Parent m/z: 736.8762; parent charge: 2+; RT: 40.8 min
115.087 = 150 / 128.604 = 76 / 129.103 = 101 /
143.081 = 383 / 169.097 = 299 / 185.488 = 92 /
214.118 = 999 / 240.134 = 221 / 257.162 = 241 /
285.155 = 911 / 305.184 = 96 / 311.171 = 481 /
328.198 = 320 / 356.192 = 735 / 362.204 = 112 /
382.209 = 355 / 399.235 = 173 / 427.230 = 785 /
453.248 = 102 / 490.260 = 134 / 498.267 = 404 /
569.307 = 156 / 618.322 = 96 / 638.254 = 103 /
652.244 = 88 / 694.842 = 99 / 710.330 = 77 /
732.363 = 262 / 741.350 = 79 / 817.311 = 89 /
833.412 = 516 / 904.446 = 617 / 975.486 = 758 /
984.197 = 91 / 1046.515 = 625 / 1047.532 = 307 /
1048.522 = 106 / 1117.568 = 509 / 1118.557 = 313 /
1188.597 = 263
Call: AAAAAAAAATNQQGSAK (99%)
Chemical formula: C59H101N21O23
Calculated monoisotopic mass: 1471.7379 Da
Precursor mass error: -0.0 ppm
Protein's organism: Mus musculus
Neutral mass: 1471.738 Da
Stretches of unproven order: S15-K17
Annotation:
305.184	y3
362.204	y4
490.260	y5
618.322	y6
732.363	y7
833.412	y8
904.446	y9
975.486	y10
1046.515	y11
1117.568	y12
1188.597	y13
143.081	b2
214.118	b3
285.155	b4
356.192	b5
427.230	b6
498.267	b7
569.307	b8
129.103	y1-H2O
115.087	a2
257.162	a4
328.198	a5
399.235	a6

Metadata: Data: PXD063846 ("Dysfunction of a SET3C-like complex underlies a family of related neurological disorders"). In terms of species, the sample is from Mus musculus. Conditions of this sample: strain: Flp-In T-REx 293; material: cells; genotype: TBLR1 knockout; treatment: bait: wild-type TBLR1-mCherry. Proteolytic enzyme: trypsin. The data were collected using HCD fragmentation.